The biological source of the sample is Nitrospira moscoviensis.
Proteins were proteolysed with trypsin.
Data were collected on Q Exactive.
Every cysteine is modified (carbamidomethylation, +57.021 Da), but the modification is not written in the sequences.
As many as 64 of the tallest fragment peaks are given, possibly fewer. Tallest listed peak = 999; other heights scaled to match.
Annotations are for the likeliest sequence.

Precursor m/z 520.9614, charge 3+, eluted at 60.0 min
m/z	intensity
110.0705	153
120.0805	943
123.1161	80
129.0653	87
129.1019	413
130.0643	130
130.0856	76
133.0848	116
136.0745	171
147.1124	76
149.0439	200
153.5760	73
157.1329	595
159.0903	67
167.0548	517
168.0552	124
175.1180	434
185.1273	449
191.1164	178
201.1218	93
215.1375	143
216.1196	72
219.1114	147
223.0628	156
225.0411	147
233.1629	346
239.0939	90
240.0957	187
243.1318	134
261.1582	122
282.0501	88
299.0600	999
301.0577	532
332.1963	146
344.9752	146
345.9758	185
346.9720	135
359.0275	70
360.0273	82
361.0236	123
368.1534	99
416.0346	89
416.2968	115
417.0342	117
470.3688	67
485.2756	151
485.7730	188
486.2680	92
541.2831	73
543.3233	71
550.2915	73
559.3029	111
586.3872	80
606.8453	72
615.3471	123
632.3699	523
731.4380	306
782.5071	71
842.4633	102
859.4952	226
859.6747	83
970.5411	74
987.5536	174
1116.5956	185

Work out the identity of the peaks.
120.0805 = imm. F, 157.1329 = a(2), 632.3699 = y(5), 185.1273 = b(2), 175.1180 = y(1), 731.4380 = y(6), 859.4952 = y(7), 1116.5956 = y(9), 987.5536 = y(8), 485.2756 = y(8)-H2O++, 332.1963 = b(3), 615.3471 = y(10)++, 416.2968 = y(3), 842.4633 = y(7)-NH3, 550.2915 = y(9)-NH3++

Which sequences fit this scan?
IAFLEQQVSELKR (confident, 99%)

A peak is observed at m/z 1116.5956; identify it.
m/z 1116.5956 is due to y(9), that is, the last 9 residues (EQQVSELKR), charge 1+.

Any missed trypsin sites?
The sequence shows 1: after K12.